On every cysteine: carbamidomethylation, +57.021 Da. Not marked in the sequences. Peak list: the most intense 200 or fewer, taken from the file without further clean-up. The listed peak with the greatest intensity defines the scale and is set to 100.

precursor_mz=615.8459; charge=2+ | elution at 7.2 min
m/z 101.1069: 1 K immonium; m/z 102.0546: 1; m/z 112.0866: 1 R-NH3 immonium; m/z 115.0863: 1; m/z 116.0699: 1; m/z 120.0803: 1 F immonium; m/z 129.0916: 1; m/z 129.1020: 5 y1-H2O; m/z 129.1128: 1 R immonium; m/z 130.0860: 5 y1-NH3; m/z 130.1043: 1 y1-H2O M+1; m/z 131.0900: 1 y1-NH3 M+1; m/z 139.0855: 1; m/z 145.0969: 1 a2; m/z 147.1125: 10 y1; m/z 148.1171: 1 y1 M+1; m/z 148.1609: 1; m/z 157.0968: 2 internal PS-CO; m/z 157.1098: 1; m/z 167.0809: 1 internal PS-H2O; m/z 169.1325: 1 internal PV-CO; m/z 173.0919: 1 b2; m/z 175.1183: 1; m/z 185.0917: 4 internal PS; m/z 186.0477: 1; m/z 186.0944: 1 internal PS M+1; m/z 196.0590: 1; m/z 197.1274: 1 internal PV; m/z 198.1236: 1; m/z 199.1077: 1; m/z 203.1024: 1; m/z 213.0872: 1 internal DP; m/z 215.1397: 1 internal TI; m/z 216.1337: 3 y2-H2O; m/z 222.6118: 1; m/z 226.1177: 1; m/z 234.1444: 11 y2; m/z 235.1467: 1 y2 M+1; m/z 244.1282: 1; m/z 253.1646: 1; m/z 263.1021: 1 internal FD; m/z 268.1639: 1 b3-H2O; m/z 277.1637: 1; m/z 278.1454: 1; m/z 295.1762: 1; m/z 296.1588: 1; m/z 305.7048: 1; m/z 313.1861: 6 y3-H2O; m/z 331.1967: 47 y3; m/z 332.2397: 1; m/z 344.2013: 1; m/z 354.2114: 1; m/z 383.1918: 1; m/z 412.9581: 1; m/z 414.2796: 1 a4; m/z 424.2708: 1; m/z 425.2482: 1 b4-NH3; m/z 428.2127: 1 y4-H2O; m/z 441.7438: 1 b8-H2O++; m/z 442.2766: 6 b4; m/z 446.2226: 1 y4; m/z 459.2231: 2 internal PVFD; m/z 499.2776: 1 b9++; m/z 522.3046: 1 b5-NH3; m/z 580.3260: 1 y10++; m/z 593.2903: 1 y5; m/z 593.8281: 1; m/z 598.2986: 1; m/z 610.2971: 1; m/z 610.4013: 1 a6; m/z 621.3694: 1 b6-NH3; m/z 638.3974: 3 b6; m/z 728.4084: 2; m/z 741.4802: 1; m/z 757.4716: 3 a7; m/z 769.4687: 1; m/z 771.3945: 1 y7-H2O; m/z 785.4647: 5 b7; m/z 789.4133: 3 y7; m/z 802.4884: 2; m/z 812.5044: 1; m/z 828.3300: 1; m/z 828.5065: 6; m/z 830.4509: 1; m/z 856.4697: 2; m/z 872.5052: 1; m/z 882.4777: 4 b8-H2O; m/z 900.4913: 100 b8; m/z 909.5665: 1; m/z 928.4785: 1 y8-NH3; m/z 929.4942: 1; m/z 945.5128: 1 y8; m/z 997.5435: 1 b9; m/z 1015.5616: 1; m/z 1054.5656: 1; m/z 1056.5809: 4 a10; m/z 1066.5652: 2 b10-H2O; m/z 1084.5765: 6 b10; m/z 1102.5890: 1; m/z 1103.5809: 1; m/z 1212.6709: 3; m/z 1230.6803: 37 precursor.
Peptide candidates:
1. ATIRPVFDPSK [99%]
Mods: none
Error: +0.3 ppm
Matched intensity: 90%
Precursor neutral mass: 1229.677 Da
Order not shown by the fragments: P5-V6

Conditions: The proteins had been digested by trypsin. The data come from Orbitrap Fusion Lumos.